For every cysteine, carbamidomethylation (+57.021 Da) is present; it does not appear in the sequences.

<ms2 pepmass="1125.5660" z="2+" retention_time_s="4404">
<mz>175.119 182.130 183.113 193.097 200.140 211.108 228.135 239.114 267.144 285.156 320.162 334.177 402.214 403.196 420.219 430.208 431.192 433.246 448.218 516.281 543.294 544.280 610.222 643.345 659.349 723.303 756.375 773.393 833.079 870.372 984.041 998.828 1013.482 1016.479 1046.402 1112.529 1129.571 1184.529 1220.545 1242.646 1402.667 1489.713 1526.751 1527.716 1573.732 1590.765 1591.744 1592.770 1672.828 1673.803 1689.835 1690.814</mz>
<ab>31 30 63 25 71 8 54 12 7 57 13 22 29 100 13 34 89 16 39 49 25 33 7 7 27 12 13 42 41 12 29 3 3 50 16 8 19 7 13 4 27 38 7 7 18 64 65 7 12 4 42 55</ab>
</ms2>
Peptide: QVGYIVTSCLLNENHDFLK
How sure: secure
Not ruled out: -
PTMs: only the fixed ones
Elemental formula: C100H156N26O31S
Monoisotopic mass: 2249.1151 Da
Precursor mass error: +1.1 ppm
Matched intensity: 56%
Bonds covered: 12 of 18
Precursor neutral mass: 2249.117 Da
Order not shown by the fragments: Q1-V2, N12-E13, H15-K19
Fragment ions: a2 at 200.140, b2-NH3 at 211.108, b2 at 228.135, b3-H2O at 267.144, b3 at 285.156, internal VGY at 320.162, internal GYI at 334.177, b4-H2O at 430.208, b4-NH3 at 431.192, internal VGYI at 433.246, b4 at 448.218, b5-H2O at 543.294, b5-NH3 at 544.280, b6-NH3 at 643.345, y5 at 659.349, y6-NH3 at 756.375, y6 at 773.393, y8 at 1016.479, y9-NH3 at 1112.529, y9 at 1129.571, y10 at 1242.646, y11 at 1402.667, y12 at 1489.713, y13-NH3 at 1573.732, y13 at 1590.765, y14 at 1689.835

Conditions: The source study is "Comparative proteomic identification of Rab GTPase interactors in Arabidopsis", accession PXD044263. In terms of species, the sample is from Arabidopsis thaliana. Enzyme: trypsin. What were the spectra measured on? Q Exactive.